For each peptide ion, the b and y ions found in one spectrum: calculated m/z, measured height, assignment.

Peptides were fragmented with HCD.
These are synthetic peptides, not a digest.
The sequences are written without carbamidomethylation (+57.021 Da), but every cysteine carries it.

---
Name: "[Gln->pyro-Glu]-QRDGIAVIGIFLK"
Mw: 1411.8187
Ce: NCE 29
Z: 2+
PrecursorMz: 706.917
moz: [147.1128, 260.1969, 268.1404, 383.1674, 407.2653, 418.7349, 447.2456, 503.7876, 520.3494, 553.2729, 577.3708, 624.3100, 690.4549, 723.3784, 789.5233, 836.4625, 860.5604, 893.4839, 1006.5680, 1030.6659, 1145.6929, 1153.6365, 1266.7205]
abundance: [59, 60, 11, 14, 48, 10, 43, 28, 6, 4, 28, 10, 24, 38, 8, 35, 11, 69, 86, 7, 7, 100, 50]
ion: ["y1", "y2", "b2", "b3", "y3", "b8 2+", "b9 2+", "b10 2+", "y4", "b5", "y5", "b6", "y6", "b7", "y7", "b8", "y8", "b9", "b10", "y10", "y11", "b11", "b12"]

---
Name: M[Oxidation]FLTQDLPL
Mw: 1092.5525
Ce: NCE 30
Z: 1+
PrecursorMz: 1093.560
moz: [229.1547, 295.1111, 408.1952, 509.2428, 637.3014, 752.3284, 865.4124]
abundance: [27, 59, 100, 25, 5, 46, 6]
ion: ["y2", "b2", "b3", "b4", "b5", "b6", "b7"]

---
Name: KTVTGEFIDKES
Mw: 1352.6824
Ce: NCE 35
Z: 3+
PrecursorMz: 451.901
moz: [106.0499, 230.1499, 235.0925, 296.1529, 329.2183, 363.1874, 369.6871, 430.2660, 478.2144, 487.2875, 591.2985, 616.3301, 738.3668, 763.3985]
abundance: [20, 6, 3, 14, 11, 33, 6, 9, 100, 26, 39, 58, 10, 21]
ion: ["y1", "b2", "y2", "y5 2+", "b3", "y3", "y6 2+", "b4", "y4", "b5", "y5", "b6", "y6", "b7"]

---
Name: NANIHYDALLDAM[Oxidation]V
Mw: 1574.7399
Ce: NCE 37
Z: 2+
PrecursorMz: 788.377
moz: [118.0863, 186.0873, 265.1216, 336.1588, 413.2143, 414.6854, 450.2039, 506.7460, 550.2732, 713.3365, 828.3635, 899.4006, 1012.4847, 1125.5687, 1240.5957, 1311.6328]
abundance: [3, 45, 82, 14, 17, 4, 6, 5, 52, 41, 54, 100, 89, 8, 19, 4]
ion: ["y1", "b2", "y2", "y3", "b4", "b7 2+", "b8 2+", "b9 2+", "b5", "b6", "b7", "b8", "b9", "b10", "b11", "b12"]

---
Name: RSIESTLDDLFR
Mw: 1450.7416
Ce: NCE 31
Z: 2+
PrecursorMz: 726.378
moz: [175.1190, 435.2714, 550.2984, 902.4578, 1017.4847]
abundance: [25, 100, 50, 50, 50]
ion: ["y1", "y3", "y4", "b8", "b9"]

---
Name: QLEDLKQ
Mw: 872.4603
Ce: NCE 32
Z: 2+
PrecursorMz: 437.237
moz: [147.0764, 242.1499, 275.1714, 388.2554, 503.2824, 632.3250, 745.4091]
abundance: [100, 8, 80, 39, 30, 34, 5]
ion: ["y1", "b2", "y2", "y3", "y4", "y5", "y6"]

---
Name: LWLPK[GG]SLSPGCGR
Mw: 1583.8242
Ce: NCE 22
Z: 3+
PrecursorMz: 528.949
moz: [273.6263, 300.1707, 317.1423, 413.2547, 420.2423, 449.1925, 476.7844, 520.3004, 538.2693, 546.2453, 586.7957, 633.2773, 643.3377, 736.3774, 746.3614, 833.3934, 952.5615, 1039.5935]
abundance: [21, 53, 8, 22, 5, 3, 2, 4, 3, 37, 100, 18, 76, 11, 3, 3, 3, 5]
ion: ["y5 2+", "b2", "y6 2+", "b3", "b6 2+", "y4", "b7 2+", "b8 2+", "y9 2+", "y5", "y10 2+", "y6", "y11 2+", "y12 2+", "y7", "y8", "b7", "b8"]

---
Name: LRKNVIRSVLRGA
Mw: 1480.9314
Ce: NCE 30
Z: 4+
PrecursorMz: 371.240
moz: [147.0764, 256.6688, 270.1924, 294.1995, 303.1775, 306.2030, 379.7352, 398.2874, 416.2616, 436.2773, 456.9564, 485.8115, 512.3303, 515.3300, 533.8458, 542.8329, 602.3621, 606.8804]
abundance: [4, 10, 10, 3, 10, 2, 22, 16, 26, 100, 41, 92, 10, 4, 3, 23, 9, 3]
ion: ["y2", "b4 2+", "b2", "b7 3+", "y3", "b5 2+", "y7 2+", "b3", "y4", "y8 2+", "y12 3+", "y9 2+", "b4", "y5", "b9 2+", "y10 2+", "y6", "y11 2+"]

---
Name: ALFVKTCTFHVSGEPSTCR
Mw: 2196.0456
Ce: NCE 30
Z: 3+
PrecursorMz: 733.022
moz: [175.1190, 185.1284, 332.1969, 565.2564, 603.3104, 620.2820, 769.3298, 789.3927, 806.3461, 819.8536, 883.9011, 893.3782, 933.4353, 992.4466, 1006.9695, 1068.5547, 1129.5055]
abundance: [5, 27, 38, 17, 33, 47, 7, 5, 18, 53, 73, 100, 38, 47, 33, 15, 15]
ion: ["y1", "b2", "b3", "y10 2+", "b10 2+", "y5", "y13 2+", "b14 2+", "y7", "y14 2+", "y15 2+", "y8", "y16 2+", "y9", "y17 2+", "b9", "y10"]

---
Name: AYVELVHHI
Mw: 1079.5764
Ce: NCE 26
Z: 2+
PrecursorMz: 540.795
moz: [132.1019, 235.1077, 269.1608, 334.1761, 406.2197, 423.7452, 475.2481, 505.2881, 618.3722, 747.4148, 846.4832]
abundance: [30, 97, 14, 31, 18, 47, 19, 59, 55, 100, 95]
ion: ["y1", "b2", "y2", "b3", "y3", "y7 2+", "b8 2+", "y4", "y5", "y6", "y7"]

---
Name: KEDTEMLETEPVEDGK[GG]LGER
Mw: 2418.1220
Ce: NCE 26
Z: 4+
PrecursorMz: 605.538
moz: [175.1190, 361.1830, 373.1718, 387.2169, 405.2106, 424.1969, 444.7303, 474.2671, 488.7182, 509.2516, 539.2421, 558.7858, 562.6162, 603.2620, 606.2964, 607.3122, 671.8335, 722.3574, 734.3026, 773.4265, 786.8787, 843.4207, 847.3866, 888.4534, 976.4292, 1017.4960, 1077.4768, 1116.5643, 1206.5194, 1213.6172]
abundance: [2, 9, 1, 2, 4, 2, 2, 8, 2, 2, 3, 3, 1, 17, 4, 100, 6, 14, 37, 5, 13, 4, 17, 6, 10, 12, 2, 3, 2, 8]
ion: ["y1", "y3", "b3", "y6 2+", "y10 3+", "b7 2+", "y7 2+", "y4", "b8 2+", "y8 2+", "b9 2+", "y9 2+", "y14 3+", "b5", "y15 3+", "y10 2+", "y11 2+", "y12 2+", "b6", "y6", "y13 2+", "y14 2+", "b7", "y7", "b8", "y8", "b9", "y9", "b10", "y10"]